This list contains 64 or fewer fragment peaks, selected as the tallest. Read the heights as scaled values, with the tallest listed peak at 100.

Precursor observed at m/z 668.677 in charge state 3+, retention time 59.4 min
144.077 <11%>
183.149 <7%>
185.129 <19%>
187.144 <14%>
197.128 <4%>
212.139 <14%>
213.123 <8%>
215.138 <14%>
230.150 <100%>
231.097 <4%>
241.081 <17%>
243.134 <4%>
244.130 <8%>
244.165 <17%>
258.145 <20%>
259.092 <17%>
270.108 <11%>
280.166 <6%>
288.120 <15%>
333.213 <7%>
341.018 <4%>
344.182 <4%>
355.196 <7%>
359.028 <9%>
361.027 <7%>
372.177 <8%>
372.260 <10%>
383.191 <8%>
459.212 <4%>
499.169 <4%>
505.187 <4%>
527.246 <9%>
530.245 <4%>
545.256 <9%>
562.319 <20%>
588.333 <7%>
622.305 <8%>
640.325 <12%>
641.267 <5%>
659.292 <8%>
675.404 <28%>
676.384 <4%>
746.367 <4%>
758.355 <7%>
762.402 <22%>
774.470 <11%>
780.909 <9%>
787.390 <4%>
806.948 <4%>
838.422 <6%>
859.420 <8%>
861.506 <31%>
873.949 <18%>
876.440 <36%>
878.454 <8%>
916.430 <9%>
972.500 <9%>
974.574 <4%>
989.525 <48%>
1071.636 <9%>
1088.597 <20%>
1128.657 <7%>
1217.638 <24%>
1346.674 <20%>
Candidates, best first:
  [Carbamidomethyl]-SLADTLEEVLNSSTDKPK, 0.60
  anything else, 0.40
What each peak is: 185.129: LA internal, 187.144: TL-CO internal, 197.128: TL-H2O internal, 215.138: TL internal, 230.150: a2, 231.097: EE-CO internal, 241.081: EE-H2O internal, 243.134: LE internal, 244.130: DK internal, 244.165: y2, 258.145: b2, 259.092: EE internal, 270.108: ADT-H2O internal, 288.120: ADT internal, 344.182: TLE internal, 372.177: LEE internal, 372.260: y3, 527.246: b5-H2O, 545.256: b5, 588.333: y5, 640.325: b6-H2O, 762.402: y7, 780.909: y14^2, 787.390: b7, 838.422: y15^2, 859.420: y8-NH3, 873.949: y16^2, 876.440: y8, 916.430: b8, 972.500: y9-NH3, 989.525: y9, 1088.597: y10, 1217.638: y11, 1346.674: y12

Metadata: Digestion enzyme: trypsin. Instrument and fragmentation method: Q Exactive HF, HCD.